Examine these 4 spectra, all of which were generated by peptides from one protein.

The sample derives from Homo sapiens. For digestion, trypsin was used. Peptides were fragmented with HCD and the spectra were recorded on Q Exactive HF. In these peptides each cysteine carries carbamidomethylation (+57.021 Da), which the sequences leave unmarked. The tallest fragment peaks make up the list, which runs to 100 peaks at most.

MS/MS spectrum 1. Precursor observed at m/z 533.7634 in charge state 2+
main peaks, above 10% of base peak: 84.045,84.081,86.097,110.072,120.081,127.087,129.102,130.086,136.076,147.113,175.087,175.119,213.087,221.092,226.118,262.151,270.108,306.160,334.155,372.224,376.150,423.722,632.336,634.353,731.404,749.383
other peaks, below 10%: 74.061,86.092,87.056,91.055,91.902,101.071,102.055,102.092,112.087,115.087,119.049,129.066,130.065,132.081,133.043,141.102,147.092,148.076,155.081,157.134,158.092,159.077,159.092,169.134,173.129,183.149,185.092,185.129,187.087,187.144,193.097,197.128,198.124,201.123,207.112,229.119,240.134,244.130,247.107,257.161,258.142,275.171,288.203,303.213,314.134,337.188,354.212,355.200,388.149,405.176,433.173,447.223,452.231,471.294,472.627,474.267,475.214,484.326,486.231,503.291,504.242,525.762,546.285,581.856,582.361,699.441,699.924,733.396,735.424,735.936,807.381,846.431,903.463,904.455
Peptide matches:
- YGPDYVPQK	0.99
Fragment annotation: 147.11 = y1, 275.17 = y2, 372.22 = y3, 471.29 = y4, 634.35 = y5, 749.38 = y6, 846.43 = y7, 423.72 = y7^2, 903.46 = y8, 452.23 = y8^2, 221.09 = b2, 433.17 = b4, 129.10 = y1-H2O, 130.09 = y1-NH3, 257.16 = y2-H2O, 258.14 = y2-NH3, 354.21 = y3-H2O, 355.20 = y3-NH3, 193.10 = a2, 405.18 = a4, 270.11 = internal GPD, 376.15 = internal PDY, 84.05 = Q-NH3 immonium, 84.08 = K-NH3 immonium, 101.07 = Q immonium, 136.08 = Y immonium

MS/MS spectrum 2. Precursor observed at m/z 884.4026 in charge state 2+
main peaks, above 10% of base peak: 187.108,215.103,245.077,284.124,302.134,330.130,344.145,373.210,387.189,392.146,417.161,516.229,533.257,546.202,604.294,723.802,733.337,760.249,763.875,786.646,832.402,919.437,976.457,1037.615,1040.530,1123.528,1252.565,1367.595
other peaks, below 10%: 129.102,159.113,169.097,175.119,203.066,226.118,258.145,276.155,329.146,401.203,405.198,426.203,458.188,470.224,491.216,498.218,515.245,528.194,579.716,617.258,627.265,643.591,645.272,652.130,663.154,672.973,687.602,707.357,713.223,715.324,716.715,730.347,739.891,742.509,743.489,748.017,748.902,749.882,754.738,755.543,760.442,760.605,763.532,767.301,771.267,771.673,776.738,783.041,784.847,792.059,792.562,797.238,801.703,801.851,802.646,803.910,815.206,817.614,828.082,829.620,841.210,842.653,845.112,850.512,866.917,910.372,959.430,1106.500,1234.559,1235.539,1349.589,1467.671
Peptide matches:
- VSDVDEFGSVEAQEEK	0.99
Fragment annotation: 276.16 = y2, 405.20 = y3, 533.26 = y4, 604.29 = y5, 733.34 = y6, 832.40 = y7, 919.44 = y8, 976.46 = y9, 1123.53 = y10, 1252.57 = y11, 1367.60 = y12, 187.11 = b2, 302.13 = b3, 401.20 = b4, 516.23 = b5, 645.27 = b6, 1235.54 = b12, 129.10 = y1-H2O, 258.15 = y2-H2O, 387.19 = y3-H2O, 515.25 = y4-H2O, 715.32 = y6-H2O, 959.43 = y9-NH3, 1106.50 = y10-NH3, 1234.56 = y11-H2O, 1349.59 = y12-H2O, 169.10 = b2-H2O, 284.12 = b3-H2O, 498.22 = b5-H2O, 627.27 = b6-H2O, 159.11 = a2, 373.21 = a4, 203.07 = internal SD, 215.10 = internal DV, 245.08 = internal DE, 329.15 = internal EAQ, 330.13 = internal DVD, 344.15 = internal VDE, 392.15 = internal DEF, 417.16 = internal SDVD, 458.19 = internal EAQE, 491.22 = internal VDEF

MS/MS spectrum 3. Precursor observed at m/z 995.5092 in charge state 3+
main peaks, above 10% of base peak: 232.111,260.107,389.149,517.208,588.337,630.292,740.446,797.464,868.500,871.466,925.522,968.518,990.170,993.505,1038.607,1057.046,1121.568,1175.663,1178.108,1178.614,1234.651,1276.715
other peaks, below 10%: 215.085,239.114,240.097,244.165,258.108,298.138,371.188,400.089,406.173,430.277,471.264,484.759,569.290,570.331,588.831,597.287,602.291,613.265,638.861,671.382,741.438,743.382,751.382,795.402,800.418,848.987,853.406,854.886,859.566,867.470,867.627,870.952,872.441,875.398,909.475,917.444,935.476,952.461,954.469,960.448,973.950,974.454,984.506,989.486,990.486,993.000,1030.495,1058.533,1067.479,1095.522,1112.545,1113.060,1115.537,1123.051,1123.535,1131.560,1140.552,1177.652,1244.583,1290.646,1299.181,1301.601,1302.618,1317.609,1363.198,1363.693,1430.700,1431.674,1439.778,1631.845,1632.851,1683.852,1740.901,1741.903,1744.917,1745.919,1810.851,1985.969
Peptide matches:
- CVEQIIEKDEGPFYTHLGAGPNVAAIR	0.99
Fragment annotation: 430.28 = y4, 740.45 = y7, 797.46 = y8, 868.50 = y9, 925.52 = y10, 1038.61 = y11, 1175.66 = y12, 588.34 = y12^2, 1276.72 = y13, 638.86 = y13^2, 1439.78 = y14, 935.48 = y18^2, 993.00 = y19^2, 1057.05 = y20^2, 1121.57 = y21^2, 1178.11 = y22^2, 1234.65 = y23^2, 1363.20 = y25^2, 260.11 = b2, 389.15 = b3, 517.21 = b4, 630.29 = b5, 743.38 = b6, 1115.54 = b9, 1244.58 = b10, 1301.60 = b11, 973.95 = b16^2, 1030.50 = b17^2, 1113.06 = y21-NH3^2, 613.27 = b5-NH3, 232.11 = a2, 239.11 = internal TH, 240.10 = internal EQ-H2O, 258.11 = internal EQ, 974.45 = b16^2 M+1, 993.51 = y19^2 M+1, 1178.61 = y22^2 M+1

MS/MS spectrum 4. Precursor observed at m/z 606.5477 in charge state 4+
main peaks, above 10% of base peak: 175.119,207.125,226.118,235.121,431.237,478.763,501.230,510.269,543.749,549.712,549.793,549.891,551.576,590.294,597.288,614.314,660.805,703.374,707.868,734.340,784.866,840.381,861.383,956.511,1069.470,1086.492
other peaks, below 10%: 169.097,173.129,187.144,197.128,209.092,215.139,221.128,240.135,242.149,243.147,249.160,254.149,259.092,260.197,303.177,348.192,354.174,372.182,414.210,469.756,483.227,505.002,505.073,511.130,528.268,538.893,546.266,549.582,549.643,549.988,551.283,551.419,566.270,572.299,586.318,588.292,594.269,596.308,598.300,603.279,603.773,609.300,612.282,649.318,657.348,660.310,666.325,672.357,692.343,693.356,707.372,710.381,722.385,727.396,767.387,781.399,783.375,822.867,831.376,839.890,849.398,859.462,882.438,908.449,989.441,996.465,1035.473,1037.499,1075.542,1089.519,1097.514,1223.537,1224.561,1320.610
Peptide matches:
- NKEEILQTFPHPQSNNDQQR	0.99
Fragment annotation: 175.12 = y1, 303.18 = y2, 431.24 = y3, 546.27 = y4, 660.31 = y5, 861.38 = y7, 989.44 = y8, 1086.49 = y9, 543.75 = y9^2, 1223.54 = y10, 612.28 = y10^2, 1320.61 = y11, 660.81 = y11^2, 734.34 = y12^2, 784.87 = y13^2, 566.27 = y14^3, 243.15 = b2, 372.18 = b3, 501.23 = b4, 614.31 = b5, 727.40 = b6, 956.51 = b8, 478.76 = b8^2, 882.44 = b15^2, 414.21 = y3-NH3, 1069.47 = y9-NH3, 603.28 = y10-H2O^2, 603.77 = y10-NH3^2, 839.89 = y14-H2O^2, 840.38 = y14-NH3^2, 226.12 = b2-NH3, 354.17 = b3-H2O, 483.23 = b4-H2O, 596.31 = b5-H2O, 597.29 = b5-NH3, 710.38 = b6-NH3, 469.76 = b8-H2O^2, 586.32 = a5, 207.13 = internal PH-CO, 235.12 = internal PH, 242.15 = internal LQ, 259.09 = internal EE

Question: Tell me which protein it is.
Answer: Methylcytosine dioxygenase TET2 (TET2, Q6N021).